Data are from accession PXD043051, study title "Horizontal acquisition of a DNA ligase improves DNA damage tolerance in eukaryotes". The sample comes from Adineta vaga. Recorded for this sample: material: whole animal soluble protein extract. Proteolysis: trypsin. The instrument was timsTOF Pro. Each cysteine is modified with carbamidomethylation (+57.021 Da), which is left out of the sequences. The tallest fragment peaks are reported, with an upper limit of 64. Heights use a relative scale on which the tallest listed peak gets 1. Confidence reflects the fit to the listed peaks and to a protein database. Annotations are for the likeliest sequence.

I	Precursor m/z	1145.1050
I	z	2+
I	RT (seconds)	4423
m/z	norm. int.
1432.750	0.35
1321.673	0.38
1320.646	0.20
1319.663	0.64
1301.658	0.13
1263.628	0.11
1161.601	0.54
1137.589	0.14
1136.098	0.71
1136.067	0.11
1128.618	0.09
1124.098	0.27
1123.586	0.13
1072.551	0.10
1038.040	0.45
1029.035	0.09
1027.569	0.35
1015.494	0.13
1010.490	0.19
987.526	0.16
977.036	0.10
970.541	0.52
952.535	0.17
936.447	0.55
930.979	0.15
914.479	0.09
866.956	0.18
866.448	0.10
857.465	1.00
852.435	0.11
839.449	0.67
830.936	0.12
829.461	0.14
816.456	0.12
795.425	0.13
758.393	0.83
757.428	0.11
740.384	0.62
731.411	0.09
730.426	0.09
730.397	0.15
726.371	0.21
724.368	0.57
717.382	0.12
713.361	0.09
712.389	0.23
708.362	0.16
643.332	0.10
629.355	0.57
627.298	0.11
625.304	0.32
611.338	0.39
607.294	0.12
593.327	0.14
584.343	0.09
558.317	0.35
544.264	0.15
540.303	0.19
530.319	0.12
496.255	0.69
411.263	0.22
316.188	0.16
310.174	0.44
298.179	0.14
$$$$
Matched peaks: b8+ (857.47) | b7+ (758.39) | parent-H2O++ (1136.10) | y3+ (496.26) | b8-H2O+ (839.45) | b7-H2O+ (740.38) | y5+ (724.37) | b6+ (629.36) | y7+ (936.45) | y9+ (1161.60) | y18++ (1038.04) | y2+ (310.17) | b6-H2O+ (611.34) | y12+ (1432.75) | b5+ (558.32) | y4+ (625.30) | b4-H2O+ (411.26) | b5-H2O+ (540.30) | y15++ isotope (866.96) | b3+ (316.19) | y17++ (987.53) | y12-NH3++ (708.36) | a7+ (730.40) | y16++ (930.98) | b3-H2O+ (298.18) | y14++ (830.94) | y4-H2O+ (607.29) | a5+ (530.32) | y15++ (866.45) | y18-H2O++ (1029.04) | b11+ (1128.62)
Peptide call: TITLEAEVTGLPKPDVEWYK (0.99)
Formula: C106H165N23O33 | Monoisotopic mass: 2288.1940 Da | Mass error: +0.6 ppm | Intensity explained: 66% | Precursor neutral mass: 2288.195 Da | Order not shown by the fragments: T1-I2, T9-L11, P12-K13, P14-D15, Y19-K20